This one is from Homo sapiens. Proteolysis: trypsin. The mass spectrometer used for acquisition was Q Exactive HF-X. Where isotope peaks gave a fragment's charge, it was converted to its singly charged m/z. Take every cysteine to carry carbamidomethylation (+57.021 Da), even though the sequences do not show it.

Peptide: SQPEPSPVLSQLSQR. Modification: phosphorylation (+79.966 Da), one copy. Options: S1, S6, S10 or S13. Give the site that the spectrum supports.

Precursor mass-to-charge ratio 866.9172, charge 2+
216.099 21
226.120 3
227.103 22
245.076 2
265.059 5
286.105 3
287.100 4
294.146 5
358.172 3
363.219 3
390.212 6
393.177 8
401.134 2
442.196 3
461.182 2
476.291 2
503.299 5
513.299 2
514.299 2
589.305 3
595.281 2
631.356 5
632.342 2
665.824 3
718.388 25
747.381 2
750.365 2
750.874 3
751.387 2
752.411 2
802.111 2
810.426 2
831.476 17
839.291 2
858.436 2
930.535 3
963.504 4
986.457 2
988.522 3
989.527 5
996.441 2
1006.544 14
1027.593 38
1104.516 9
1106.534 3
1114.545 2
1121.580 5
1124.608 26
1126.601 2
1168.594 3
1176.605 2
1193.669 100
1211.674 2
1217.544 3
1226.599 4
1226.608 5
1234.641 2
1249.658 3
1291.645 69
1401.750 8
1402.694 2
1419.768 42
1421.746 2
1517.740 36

Agreement with y(6) at 718.388, y(7) at 831.476 and y(9) at 1027.593 is found for S6 but not for S10. The ion evidence from b(2) at 216.099, y(11) at 1291.645 and y(13) at 1517.740 matches a modified S6 and not a modification on S1. A modification at S6 accounts for y(6) at 718.388, y(7) at 831.476 and y(9) at 1027.593, whereas one at S13 does not. Site = S6; peptide = SQPEPS(+79.97)PVLSQLSQR.

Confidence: 99%
Labelled peaks: {"y(11)-H3PO4": 1193.669, "y(11)": 1291.645, "y(13)-H3PO4": 1419.768, "y(9)": 1027.593, "y(13)": 1517.740, "y(6)": 718.388, "int. PE": 227.103, "b(2)": 216.099, "y(7)": 831.476, "y(3)": 390.212, "int. PS(+79.97)": 265.059, "y(4)": 503.299, "y(5)": 631.356, "int. QP": 226.120, "b(4)": 442.196, "y(13)-H2O++ isotope": 750.874, "y(8)": 930.535, "y(9)++": 514.299, "y(13)-H2O++": 750.365, "int. PS(+79.97)PV": 461.182, "y(12)-H2O": 1402.694}